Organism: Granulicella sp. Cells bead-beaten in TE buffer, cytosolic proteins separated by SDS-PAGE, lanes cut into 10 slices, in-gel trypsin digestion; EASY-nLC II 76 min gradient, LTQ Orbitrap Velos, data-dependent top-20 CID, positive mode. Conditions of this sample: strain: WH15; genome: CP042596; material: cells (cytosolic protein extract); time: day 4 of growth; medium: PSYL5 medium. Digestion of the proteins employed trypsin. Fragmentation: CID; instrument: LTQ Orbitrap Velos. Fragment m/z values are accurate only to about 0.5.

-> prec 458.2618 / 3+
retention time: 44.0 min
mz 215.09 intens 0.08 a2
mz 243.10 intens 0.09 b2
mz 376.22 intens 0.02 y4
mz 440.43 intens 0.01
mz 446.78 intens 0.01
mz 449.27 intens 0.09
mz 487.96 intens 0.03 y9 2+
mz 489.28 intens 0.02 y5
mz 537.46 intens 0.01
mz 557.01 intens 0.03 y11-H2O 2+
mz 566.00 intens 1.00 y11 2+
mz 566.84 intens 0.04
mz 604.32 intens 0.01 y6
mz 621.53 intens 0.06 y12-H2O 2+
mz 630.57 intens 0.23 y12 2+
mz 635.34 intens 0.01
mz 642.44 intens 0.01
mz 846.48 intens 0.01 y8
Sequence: LEGVKIEDLGTAK - 99%
Modifications: none; Theoretical neutral mass: 1371.7609 Da; Explained intensity: 89%; Backbone bonds with an ion: 7 of 12; Observed mass: 1371.764 Da